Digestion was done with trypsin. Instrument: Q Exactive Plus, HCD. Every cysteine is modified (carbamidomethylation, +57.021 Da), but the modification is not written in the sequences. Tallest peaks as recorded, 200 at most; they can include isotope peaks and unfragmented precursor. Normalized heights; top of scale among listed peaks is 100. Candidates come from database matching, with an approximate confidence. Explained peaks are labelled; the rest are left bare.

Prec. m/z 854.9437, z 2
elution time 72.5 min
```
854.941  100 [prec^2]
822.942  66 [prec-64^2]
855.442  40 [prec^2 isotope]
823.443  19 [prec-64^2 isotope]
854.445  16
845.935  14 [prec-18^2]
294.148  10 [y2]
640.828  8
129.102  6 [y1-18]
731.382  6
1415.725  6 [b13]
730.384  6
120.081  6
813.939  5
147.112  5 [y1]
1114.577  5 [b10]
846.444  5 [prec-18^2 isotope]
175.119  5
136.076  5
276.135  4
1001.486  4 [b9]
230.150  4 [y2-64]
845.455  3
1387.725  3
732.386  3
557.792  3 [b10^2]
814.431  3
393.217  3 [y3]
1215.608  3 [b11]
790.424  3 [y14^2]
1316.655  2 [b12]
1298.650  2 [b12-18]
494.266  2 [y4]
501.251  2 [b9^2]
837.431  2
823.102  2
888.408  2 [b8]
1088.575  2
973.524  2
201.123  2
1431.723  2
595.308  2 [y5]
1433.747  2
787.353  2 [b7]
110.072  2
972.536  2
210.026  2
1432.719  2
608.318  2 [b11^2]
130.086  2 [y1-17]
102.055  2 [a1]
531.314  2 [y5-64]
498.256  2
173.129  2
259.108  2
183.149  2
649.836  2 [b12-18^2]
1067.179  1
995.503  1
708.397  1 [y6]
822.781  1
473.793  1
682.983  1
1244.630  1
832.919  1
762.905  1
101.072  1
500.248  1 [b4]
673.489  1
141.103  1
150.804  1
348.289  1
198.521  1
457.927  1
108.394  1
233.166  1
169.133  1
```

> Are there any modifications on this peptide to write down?
Yes, it is modified: oxidation on M14.

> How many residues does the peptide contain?
15 residues.

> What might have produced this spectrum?
#1 ERDVSAETLLTTVM[Oxidation]K - confident, 99%

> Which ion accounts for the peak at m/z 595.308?
The annotation at m/z 595.308 is y5, which stands for the last 5 residues (TTVMK), charge 1+.

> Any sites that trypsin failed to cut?
1, located after R2.

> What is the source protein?
aspartate kinase (AXG93_3415s1120, A0A176WGT5), residues 95 to 109; it is shared, with other genes numbering 1.